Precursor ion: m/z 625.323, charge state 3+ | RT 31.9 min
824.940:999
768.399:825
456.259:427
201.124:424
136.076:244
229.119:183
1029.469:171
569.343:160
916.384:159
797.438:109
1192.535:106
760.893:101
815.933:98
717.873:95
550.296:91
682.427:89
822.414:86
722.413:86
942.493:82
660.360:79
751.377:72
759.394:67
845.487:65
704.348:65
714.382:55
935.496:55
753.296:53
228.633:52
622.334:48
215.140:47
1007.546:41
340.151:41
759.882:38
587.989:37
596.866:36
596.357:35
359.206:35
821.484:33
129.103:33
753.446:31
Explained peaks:
359.206 y3
456.259 y4
228.633 y4^2
569.343 y5
682.427 y6
845.487 y7
916.384 b9
1029.469 b10
1192.535 b11
136.076 Y immonium
Peptide matches:
1) DSLGHDGAYIYILPPSR: high
Chemical formula: C85H128N22O26 | Calculated monoisotopic mass: 1872.9370 Da | Share of listed intensity explained: 27% | Bonds covered: 6 of 16 | Source protein: Guanylate kinase (gmk, A0A4P6HHW2) | Protein positions: 114-130 | Observed mass: 1872.947 Da | Order not fixed by the main ion series: D1-Y9, P15-R17

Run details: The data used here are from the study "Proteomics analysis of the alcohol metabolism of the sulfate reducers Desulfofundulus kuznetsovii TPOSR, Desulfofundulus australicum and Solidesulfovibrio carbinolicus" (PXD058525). Sample conditions: material: cells; genotype: wild type; treatment: electron donor: methanol; dose: 20 mM; medium: sulfate basal medium with cobalt and vitamin B12; time: mid-exponential phase. The enzyme used for digestion was trypsin. Acquisition details: instrument Orbitrap Exploris 480, fragmentation HCD.